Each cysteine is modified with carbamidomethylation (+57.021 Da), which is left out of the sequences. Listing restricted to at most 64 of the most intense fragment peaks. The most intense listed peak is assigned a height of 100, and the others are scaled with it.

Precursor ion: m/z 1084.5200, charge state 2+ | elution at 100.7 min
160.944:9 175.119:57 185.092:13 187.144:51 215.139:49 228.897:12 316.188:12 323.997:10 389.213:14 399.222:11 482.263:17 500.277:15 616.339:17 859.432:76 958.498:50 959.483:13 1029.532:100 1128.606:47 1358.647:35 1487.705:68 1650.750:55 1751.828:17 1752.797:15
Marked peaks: [(175.12, "y1"), (187.14, "a2"), (215.14, "b2"), (316.19, "b3"), (389.21, "y3"), (399.22, "b4-H2O"), (500.28, "b5-H2O"), (616.34, "y5"), (859.43, "y7"), (958.50, "y8"), (1029.53, "y9"), (1128.61, "y10"), (1358.65, "y12"), (1487.71, "y13"), (1650.75, "y14"), (1751.83, "y15")]
Top candidate: TITTTYEDDVAVNENIVDR
Match confidence: 99%
Mods: none
Chemical formula: C91H146N24O37
Precursor error: -1.2 ppm
Matched intensity: 88%
Backbone bonds with an ion: 13 of 18
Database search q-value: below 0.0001
Source protein: AO13 ankyrin (unc-44, Q17343)
Protein positions: 1696-1714
Species: Caenorhabditis elegans
Precursor neutral mass: 2167.025 Da
Order not shown by the fragments: T1-I2, N13-E14, N15-I16, V17-D18

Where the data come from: The sample originates from Caenorhabditis elegans. The sample: material: whole animals, neuronal proteins labelled by TurboID; genotype: pan-neuronal pkc-1(A160E) gain of function; pan-neuronal TurboID; time: young adult; extract: streptavidin-enriched proteins, total peptides. Enzyme: trypsin. Fragment spectra were generated by HCD and measured on Q Exactive HF.